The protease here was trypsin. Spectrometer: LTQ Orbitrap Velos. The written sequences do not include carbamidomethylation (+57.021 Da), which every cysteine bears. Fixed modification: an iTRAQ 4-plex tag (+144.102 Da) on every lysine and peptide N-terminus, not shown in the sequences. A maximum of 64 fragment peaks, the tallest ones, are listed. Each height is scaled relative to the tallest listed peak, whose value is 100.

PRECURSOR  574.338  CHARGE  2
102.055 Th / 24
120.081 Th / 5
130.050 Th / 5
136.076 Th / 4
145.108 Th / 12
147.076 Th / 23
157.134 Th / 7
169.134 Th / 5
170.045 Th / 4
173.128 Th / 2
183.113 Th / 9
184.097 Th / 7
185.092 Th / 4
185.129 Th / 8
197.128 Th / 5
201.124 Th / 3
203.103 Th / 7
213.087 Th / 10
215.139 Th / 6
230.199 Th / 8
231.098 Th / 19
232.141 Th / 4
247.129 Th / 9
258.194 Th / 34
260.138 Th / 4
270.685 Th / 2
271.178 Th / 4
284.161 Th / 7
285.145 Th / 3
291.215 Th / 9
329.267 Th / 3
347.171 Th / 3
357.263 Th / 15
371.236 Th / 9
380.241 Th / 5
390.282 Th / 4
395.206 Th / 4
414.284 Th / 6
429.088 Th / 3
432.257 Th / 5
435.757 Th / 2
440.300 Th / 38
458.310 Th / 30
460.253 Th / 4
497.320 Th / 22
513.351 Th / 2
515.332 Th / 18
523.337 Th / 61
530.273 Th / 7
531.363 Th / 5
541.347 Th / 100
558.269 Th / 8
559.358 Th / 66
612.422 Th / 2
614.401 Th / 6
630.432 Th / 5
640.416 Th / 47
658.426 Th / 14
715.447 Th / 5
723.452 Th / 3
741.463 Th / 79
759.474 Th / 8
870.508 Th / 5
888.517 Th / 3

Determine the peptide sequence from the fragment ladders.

The precursor at m/z 574.338, charge 2+, has a neutral mass of 1146.661 Da.

b series | from N-terminus | start H+ (1.007):
b1 258.194: +257.187 = L/I with the terminal +144.10
b2 357.263: +99.069 = V
b3 458.310: +101.047 = T
b4 559.358: +101.048 = T
b5 658.426: +99.068 = V
b6 759.474: +101.048 = T
b7 888.517: +129.043 = E
Last b ion to whole peptide (MH+, less water): 241.14 = a gap consistent with L/I + Q

Together the steps give LVTTVTE(241.14 Da), with each open stretch written as its mass. Read L as L or I.

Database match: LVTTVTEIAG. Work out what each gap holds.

The gap of 241.14 is IAG, calculated 241.143.
Whole peptide: calculated 1146.662 Da, measured 1146.661.

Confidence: almost certain, 99%
Ions assigned:
ion	m/z
Imm-E	102.055
whole tag	145.108
y2	147.076
IA-CO internal	157.134
VT-CO internal	173.128
VT-H2O internal	183.113
TT-H2O internal	185.092
IA internal	185.129
VT internal	201.124
TT internal	203.103
TE-H2O internal	213.087
a1	230.199
TE internal	231.098
b1	258.194
a2	329.267
b2	357.263
b3-H2O	440.300
b3	458.310
a4	531.363
b4-H2O	541.347
b4	559.358
a5	630.432
b5-H2O	640.416
b5	658.426
b6-H2O	741.463
b6	759.474
b7-H2O	870.508
b7	888.517